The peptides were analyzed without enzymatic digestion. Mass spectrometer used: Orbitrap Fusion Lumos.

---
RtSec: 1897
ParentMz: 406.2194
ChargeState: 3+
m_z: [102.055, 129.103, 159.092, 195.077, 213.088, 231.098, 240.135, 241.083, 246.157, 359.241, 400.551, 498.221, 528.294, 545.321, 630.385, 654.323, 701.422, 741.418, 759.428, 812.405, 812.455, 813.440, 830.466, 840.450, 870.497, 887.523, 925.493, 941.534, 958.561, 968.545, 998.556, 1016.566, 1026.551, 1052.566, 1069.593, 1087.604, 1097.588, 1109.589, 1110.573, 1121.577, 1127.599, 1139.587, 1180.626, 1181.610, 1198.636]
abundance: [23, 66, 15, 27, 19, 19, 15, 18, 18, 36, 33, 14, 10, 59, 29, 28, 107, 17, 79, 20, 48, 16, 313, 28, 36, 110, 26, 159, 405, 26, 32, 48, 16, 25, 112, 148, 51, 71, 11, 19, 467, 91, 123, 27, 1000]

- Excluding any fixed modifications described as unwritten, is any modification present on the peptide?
  No modification to report.

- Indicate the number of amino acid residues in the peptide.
  Length: 9 residues.

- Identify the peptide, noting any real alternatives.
  EEKERWIRA (confident, 99%)

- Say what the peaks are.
  1127.599 b8; 958.561 y7; 830.466 y6; 941.534 y7-17; 1087.604 y8; 1069.593 y8-18; 701.422 y5; 1109.589 b8-18; 545.321 y4; 812.455 y6-18; 359.241 y3; 654.323 b5-18; 102.055 a1; 231.098 a2; 241.083 b2-18; 246.157 y2; 813.440 y6-17; 159.092 imm W; 498.221 b4-18; 1110.573 b8-17; 528.294 y4-17

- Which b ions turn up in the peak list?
  b8.

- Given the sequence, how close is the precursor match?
  From the calculated m/z, 406.2193, an error of +0.3 ppm follows.

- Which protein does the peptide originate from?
  Arf-GAP with GTPase, ANK repeat and PH domain-containing protein 1 (AGAP1, Q9UPQ3), residues 706 to 714 (shared; other genes: 1).

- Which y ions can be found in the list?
  y2, y3, y4, y5, y6, y7 and y8.